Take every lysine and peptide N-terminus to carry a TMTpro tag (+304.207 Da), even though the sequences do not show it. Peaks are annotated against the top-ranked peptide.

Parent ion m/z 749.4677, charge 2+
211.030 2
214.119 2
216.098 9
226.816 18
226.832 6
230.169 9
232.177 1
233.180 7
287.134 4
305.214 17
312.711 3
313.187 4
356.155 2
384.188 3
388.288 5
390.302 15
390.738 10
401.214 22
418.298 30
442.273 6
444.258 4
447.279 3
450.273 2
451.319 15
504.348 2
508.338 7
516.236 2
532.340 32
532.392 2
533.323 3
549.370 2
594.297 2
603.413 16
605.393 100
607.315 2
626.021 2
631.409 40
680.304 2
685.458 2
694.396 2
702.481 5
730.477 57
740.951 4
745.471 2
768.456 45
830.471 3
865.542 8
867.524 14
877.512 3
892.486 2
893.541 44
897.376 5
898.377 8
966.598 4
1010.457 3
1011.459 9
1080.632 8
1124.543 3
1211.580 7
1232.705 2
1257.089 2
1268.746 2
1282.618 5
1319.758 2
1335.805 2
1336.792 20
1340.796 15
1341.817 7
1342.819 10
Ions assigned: y(1) at 451.319, y(2) at 508.338, y(3) at 605.393, y(4) at 768.456, y(5) at 867.524, y(6) at 966.598, y(7) at 1080.632, b(1) at 418.298, b(2) at 532.340, b(3) at 631.409, b(4) at 730.477, b(5) at 893.541, a(1) at 390.302, a(2) at 504.348, a(3) at 603.413, a(4) at 702.481, a(5) at 865.542, p-NH3^2 at 740.951, int. NV at 214.119, int. NVV at 313.187, tag ion at 305.214
Candidate: INVVYPGK
Conf.: confident
Molecular formula: C58[13C]14H118N12[15N]4O17 | Precursor error: -0.2 ppm | Explained intensity: 65% | Backbone bonds with an ion: 7 of 7 | Protein match: Putative Mg chelatase (Bd2797, Q6MJI0) | Residues whose order the peaks leave open: none

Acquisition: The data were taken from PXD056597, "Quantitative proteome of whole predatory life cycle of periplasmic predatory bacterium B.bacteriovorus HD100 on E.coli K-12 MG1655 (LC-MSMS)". The sample was prepared from Bdellovibrio bacteriovorus HD100. Experimental condition: strain: HD100 and K-12 MG1655; material: cell pellet; genotype: wild type; medium: Ca/HEPES buffer. Proteins were proteolysed with trypsin. Instrument | Orbitrap Fusion Lumos.